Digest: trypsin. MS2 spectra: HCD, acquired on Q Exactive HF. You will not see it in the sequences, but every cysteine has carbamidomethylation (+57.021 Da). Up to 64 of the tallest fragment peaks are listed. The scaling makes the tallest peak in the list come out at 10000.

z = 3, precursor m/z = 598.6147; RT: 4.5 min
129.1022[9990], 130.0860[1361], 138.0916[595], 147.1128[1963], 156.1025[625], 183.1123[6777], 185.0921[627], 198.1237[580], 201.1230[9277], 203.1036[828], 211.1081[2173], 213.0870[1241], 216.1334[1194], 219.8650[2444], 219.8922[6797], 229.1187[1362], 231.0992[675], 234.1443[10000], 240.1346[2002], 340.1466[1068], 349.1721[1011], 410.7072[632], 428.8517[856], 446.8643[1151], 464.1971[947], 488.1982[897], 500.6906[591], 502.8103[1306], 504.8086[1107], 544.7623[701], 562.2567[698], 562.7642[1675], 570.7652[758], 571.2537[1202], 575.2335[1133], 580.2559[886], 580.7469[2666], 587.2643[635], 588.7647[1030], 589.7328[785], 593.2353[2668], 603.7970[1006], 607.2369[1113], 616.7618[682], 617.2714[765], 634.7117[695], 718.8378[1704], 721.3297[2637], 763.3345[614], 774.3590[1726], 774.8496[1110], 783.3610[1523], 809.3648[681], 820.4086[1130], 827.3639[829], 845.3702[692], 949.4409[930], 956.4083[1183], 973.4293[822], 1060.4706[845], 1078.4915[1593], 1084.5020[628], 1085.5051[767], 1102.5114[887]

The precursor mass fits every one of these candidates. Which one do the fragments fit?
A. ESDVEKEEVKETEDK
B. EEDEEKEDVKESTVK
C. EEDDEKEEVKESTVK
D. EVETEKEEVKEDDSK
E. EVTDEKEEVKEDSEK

Result: D, EVETEKEEVKEDDSK. Counting the matched b and y ions gives 1 for A, 1 for B, 1 for C, 14 for D and 3 for E.

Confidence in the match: secure
Matched peaks: 147.1128 y1 | 234.1443 y2 | 349.1721 y3 | 464.1971 y4 | 593.2353 y5 | 721.3297 y6 | 820.4086 y7 | 410.7072 y7^2 | 949.4409 y8 | 1078.4915 y9 | 603.7970 y10^2 | 718.8378 y12^2 | 783.3610 y13^2 | 229.1187 b2 | 129.1022 y1-H2O | 130.0860 y1-NH3 | 216.1334 y2-H2O | 575.2335 y5-H2O | 1060.4706 y9-H2O | 774.3590 y13-H2O^2 | 774.8496 y13-NH3^2 | 211.1081 b2-H2O | 340.1466 b3-H2O | 827.3639 b7-H2O | 956.4083 b8-H2O | 201.1230 a2 | 203.1036 int(ET-CO) | 213.0870 int(ET-H2O) | 231.0992 int(ET) | 488.1982 int(KEDD)